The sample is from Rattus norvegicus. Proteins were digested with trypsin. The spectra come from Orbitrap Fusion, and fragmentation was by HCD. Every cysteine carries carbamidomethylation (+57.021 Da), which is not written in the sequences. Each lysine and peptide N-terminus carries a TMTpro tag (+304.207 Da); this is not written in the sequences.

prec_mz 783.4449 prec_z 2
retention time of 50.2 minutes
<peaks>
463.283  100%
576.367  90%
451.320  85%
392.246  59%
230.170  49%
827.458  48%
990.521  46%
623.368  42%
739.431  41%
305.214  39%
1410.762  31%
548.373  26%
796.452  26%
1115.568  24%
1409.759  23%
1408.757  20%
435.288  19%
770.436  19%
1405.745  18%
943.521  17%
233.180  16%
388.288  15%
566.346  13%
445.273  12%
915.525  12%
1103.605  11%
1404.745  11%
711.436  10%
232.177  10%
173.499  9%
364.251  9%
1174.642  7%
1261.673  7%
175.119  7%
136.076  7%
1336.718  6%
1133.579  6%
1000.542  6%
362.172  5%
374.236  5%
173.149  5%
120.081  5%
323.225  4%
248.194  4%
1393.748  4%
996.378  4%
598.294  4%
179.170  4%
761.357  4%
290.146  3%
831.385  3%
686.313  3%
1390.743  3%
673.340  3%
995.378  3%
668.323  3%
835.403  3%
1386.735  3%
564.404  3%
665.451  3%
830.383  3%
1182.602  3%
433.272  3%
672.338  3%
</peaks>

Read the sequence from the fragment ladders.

Neutral mass 1564.875 Da (precursor m/z 783.4449, 2+).

Beginning at water plus a proton (19.018), read the y ions from the C-terminus:
y1 451.320: +432.302 = K(+304.21)
y2 566.346: +115.026 = D
y3 623.368: +57.022 = G
y4 770.436: +147.068 = F
y5 827.458: +57.022 = G
y6 990.521: +163.063 = Y
y7 1103.605: +113.084 = L/I
y8 1174.642: +71.037 = A
Final y -> MH+: 391.24 = S with the terminal +304.21

Take a proton (1.007) as the start and read the b series from the N-terminus:
b1 392.246: +391.239 = S with the terminal +304.21
b2 463.283: +71.037 = A
b3 576.367: +113.084 = L/I
b4 739.431: +163.064 = Y
b5 796.452: +57.021 = G
b6 943.521: +147.069 = F
b7 1000.542: +57.021 = G
b8 1115.568: +115.026 = D
Subtract the last b ion from the whole peptide (MH+, less water): 432.30 = K(+304.21)

The peptide matched here is SAIYGFGDK; its mass is calculated as 1564.875 Da. Note that the steps do not separate L from I.

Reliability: high
Explained peaks: 120.081 = imm F | 136.076 = imm Y | 305.214 = tag ion | 364.251 = a1 | 392.246 = b1 | 435.288 = a2 | 445.273 = b2-H2O | 451.320 = y1 | 463.283 = b2 | 548.373 = a3 | 566.346 = y2 | 576.367 = b3 | 623.368 = y3 | 711.436 = a4 | 739.431 = b4 | 770.436 = y4 | 796.452 = b5 | 827.458 = y5 | 915.525 = a6 | 943.521 = b6 | 990.521 = y6 | 1000.542 = b7 | 1103.605 = y7 | 1115.568 = b8 | 1174.642 = y8